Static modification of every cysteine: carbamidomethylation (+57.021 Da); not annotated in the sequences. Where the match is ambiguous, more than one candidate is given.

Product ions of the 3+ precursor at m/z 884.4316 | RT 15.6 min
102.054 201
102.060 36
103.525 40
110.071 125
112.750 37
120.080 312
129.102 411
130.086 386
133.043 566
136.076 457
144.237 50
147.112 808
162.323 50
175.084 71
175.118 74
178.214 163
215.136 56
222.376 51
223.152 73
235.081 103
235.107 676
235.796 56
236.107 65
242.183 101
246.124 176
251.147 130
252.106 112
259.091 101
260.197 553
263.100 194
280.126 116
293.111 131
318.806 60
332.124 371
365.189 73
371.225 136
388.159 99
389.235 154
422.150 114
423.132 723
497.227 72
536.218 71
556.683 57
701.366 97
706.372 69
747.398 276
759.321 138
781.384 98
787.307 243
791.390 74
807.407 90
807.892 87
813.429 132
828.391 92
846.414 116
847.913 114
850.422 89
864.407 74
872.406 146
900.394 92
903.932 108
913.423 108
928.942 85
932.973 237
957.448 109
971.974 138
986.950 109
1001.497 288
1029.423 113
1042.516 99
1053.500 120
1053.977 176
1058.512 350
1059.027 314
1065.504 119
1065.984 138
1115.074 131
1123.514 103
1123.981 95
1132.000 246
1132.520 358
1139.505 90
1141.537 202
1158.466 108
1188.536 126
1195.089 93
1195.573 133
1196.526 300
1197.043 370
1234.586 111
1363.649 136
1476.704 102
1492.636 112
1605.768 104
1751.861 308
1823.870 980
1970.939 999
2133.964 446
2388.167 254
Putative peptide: DFCLNHLEEARPLVEFYEEIK
Confidence: high
Modified residues: only the fixed ones | Mass error: -0.3 ppm | Cleavages seen: 15 of 20 | Measured neutral mass: 2650.273 Da | Order not shown by the fragments: D1-F2, A10-V14
Peak annotations: 147.11: y1; 260.20: y2; 389.24: y3; 828.39: y6; 957.45: y7; 747.40: y12++; 1751.86: y14; 932.97: y15++; 1001.50: y16++; 1115.07: y18++; 1195.09: y19++; 263.10: b2; 423.13: b3; 536.22: b4; 787.31: b6; 900.39: b7; 1029.42: b8; 1158.47: b9; 847.91: b14++; 1823.87: b15; 1970.94: b16; 2133.96: b17; 1132.00: b18++; 1196.53: b19++; 129.10: y1-H2O; 130.09: y1-NH3; 242.18: y2-H2O; 371.23: y3-H2O; 903.93: b15-NH3++; 1058.51: b17-H2O++; 1123.51: b18-NH3++; 235.11: a2; 759.32: a6; 872.41: a7; 223.15: int. HL-CO; 251.15: int. HL; 252.11: int. NH; 259.09: int. EE; 293.11: int. YE; 365.19: int. LNH; 388.16: int. CLN; 422.15: int. YEE; 102.05: immonium E; 110.07: immonium H; 120.08: immonium F; 133.04: immonium C(cam); 136.08: immonium Y

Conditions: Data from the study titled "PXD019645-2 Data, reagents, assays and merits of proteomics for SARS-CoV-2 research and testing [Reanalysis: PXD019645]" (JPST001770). The peptides result from digestion with trypsin. Measured on Orbitrap Fusion Lumos.